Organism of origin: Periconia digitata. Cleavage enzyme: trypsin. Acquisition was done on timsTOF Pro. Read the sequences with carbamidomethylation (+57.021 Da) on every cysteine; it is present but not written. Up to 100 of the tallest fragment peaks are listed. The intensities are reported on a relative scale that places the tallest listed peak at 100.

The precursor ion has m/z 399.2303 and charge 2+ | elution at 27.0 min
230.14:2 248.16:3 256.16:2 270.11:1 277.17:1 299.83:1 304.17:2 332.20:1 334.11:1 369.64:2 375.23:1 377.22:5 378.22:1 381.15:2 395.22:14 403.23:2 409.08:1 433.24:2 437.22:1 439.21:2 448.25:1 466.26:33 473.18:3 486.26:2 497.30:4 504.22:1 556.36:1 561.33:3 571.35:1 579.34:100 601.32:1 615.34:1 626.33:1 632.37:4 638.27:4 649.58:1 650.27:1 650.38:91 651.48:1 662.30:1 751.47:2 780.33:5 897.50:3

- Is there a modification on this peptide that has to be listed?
  No, there is none to report.

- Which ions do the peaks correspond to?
  248.16 y(2)
395.22 y(3)
466.26 y(4)
579.34 y(5)
650.38 y(6)
403.23 b(4)
230.14 y(2)-H2O
448.25 y(4)-H2O
561.33 y(5)-H2O
632.37 y(6)-H2O
375.23 a(4)

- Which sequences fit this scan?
  #1 FAIAFTK, 99%

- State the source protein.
  Small ribosomal subunit protein eS1 (RPS1, A0A9W4UCS7), residues 137 to 143.